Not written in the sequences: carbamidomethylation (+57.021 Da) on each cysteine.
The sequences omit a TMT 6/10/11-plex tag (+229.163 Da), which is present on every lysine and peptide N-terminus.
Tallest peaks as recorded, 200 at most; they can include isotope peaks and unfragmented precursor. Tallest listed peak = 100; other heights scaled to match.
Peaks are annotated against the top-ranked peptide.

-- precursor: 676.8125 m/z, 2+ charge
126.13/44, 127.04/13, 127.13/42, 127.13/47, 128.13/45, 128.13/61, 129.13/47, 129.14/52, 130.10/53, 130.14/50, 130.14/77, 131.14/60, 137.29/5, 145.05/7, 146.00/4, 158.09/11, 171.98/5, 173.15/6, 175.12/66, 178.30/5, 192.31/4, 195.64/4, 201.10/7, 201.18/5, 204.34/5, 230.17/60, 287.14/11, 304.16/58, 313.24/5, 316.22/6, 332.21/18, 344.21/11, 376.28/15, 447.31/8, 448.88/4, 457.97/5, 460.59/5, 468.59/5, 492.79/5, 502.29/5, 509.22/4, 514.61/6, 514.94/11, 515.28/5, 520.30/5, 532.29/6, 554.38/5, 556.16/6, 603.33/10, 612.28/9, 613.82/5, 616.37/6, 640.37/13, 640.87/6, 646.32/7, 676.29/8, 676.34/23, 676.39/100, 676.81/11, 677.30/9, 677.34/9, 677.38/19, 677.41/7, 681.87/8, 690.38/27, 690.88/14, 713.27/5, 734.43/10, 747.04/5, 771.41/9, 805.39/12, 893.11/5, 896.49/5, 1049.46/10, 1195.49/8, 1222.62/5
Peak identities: y1 +R (175.12), y2 +E (304.16), b1 +N (344.21), b3 +TS (532.29), b4 +A (603.33), b6 +SD (805.39), b8 +ED (1049.46), y1-NH3 (158.09), y2-NH3 (287.14), a1 (316.22), precursor++ (676.81), tag ion (230.17), tag reporter (126.13), tag reporter (127.13), tag reporter (127.13), tag reporter (128.13), tag reporter (128.13), tag reporter (129.13), tag reporter (129.14), tag reporter (130.14), tag reporter (130.14), tag reporter (131.14)
ID: NTSASDEDER, probability 0.99
Mods: only the fixed ones; Matched intensity: 59%; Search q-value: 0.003; Precursor neutral mass: 1351.610 Da; Stretches of unproven order: T2-S3, S5-D6, E7-D8

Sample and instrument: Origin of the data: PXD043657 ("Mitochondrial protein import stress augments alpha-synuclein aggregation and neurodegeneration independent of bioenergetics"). The sample was obtained from Mus musculus. Recorded for this sample: material: spinal cord, Triton X-100 insoluble fraction; extract: 0.5% Triton X-100 insoluble fraction. Protease: trypsin. The instrument used was Orbitrap Fusion Lumos.